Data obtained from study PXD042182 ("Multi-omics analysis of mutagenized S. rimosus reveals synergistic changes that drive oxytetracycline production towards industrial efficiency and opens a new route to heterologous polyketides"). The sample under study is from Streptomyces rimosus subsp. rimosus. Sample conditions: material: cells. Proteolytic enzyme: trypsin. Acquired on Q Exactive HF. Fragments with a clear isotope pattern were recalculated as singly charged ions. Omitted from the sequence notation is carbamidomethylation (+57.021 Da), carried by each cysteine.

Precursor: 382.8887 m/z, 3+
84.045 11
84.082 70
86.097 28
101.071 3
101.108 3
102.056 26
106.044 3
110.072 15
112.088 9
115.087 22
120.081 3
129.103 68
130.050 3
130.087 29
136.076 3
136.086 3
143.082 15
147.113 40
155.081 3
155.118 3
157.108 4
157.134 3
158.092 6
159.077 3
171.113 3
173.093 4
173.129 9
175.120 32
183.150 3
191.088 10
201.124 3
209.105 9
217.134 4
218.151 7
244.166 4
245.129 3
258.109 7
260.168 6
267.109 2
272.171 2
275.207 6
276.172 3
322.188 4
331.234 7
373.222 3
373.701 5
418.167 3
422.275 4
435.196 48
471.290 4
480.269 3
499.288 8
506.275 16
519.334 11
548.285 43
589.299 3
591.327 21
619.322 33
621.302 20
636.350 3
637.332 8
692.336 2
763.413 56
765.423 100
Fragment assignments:
ion	m/z
y1 +K	147.113
y2 +K	275.207
y3 +F	422.275
y4 +P	519.334
y4^2	260.168
b5	499.288
y1-H2O	129.103
y1-NH3	130.087
a1	101.108
a5	471.290
immonium E-H2O	84.045
immonium K-NH3	84.082
immonium E	102.056
immonium F	120.081
First choice: KVAEAEPFKK
ID confidence: strong
Modified residues: none
Formula: C53H87N13O15
Calculated monoisotopic mass: 1145.6445 Da
Precursor mass error: -0.2 ppm
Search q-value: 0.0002
Protein's organism: Streptomyces rimosus
Measured neutral mass: 1145.644 Da
Order not fixed by the main ion series: K1-A5